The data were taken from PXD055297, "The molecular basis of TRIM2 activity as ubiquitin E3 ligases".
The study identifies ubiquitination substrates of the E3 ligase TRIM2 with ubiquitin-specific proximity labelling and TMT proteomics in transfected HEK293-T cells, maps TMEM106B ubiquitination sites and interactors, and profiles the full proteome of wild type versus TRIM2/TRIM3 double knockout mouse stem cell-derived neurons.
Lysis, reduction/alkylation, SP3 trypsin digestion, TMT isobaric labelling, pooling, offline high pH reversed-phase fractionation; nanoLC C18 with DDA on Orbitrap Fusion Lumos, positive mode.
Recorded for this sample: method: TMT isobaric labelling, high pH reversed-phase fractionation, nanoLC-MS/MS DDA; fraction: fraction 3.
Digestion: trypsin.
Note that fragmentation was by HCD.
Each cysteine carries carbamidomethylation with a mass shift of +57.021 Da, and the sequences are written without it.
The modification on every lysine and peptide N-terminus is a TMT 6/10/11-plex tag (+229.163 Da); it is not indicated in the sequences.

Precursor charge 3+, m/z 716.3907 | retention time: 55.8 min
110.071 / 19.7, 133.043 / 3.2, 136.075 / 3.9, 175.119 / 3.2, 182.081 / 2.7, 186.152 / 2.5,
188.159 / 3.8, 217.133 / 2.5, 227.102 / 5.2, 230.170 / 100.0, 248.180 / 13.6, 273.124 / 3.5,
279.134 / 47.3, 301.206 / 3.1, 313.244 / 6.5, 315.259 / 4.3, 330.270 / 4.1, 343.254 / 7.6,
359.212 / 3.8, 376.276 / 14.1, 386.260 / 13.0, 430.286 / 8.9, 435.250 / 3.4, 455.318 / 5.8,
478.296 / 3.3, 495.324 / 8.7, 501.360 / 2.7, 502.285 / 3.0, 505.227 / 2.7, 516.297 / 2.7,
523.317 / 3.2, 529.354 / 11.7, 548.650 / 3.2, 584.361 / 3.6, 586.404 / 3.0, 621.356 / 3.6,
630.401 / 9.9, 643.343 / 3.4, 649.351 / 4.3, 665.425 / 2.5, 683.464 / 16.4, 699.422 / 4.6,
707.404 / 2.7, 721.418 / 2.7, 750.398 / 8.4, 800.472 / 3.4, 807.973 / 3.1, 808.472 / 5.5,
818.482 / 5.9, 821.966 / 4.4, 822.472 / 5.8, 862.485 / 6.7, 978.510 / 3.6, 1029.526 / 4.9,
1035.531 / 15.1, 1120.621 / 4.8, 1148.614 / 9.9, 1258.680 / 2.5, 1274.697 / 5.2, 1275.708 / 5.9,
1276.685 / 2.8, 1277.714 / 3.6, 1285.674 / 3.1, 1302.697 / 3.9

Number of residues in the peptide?
15 amino acid residues.

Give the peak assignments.
y(1) +Y = 182.08, y(2) +P = 279.13, y(4) +PE = 505.23, y(5) +K = 862.49, b(1) +L = 343.25, b(2) +S = 430.29, b(3) +V = 529.35, b(4) +T = 630.40, b(6) +ST = 818.48, b(7) +C = 978.51, b(8) +G = 1035.53, b(9) +L = 1148.61, b(10) +H = 1285.67, b(10)++ = 643.34, b(11)++ +K = 821.97, b(5)-H2O = 699.42, b(6)-H2O = 800.47, a(1) = 315.26, a(3) = 501.36, a(9) = 1120.62, internal KPE = 584.36, internal GLHK = 665.43, internal HKPE = 721.42, immonium H = 110.07, immonium C(cam) = 133.04, immonium Y = 136.08, intact tag = 230.17, b(11)++ M+1 = 822.47

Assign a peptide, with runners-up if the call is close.
LSVTSTCGLHKPEPY
Reliability: confident

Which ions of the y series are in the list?
y1, y2, y4 and y5.

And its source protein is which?
Laminin subunit beta-1 (LAMB1, P07942, Homo sapiens), residues 50 to 64; the same sequence is also encoded elsewhere (other genes: 1).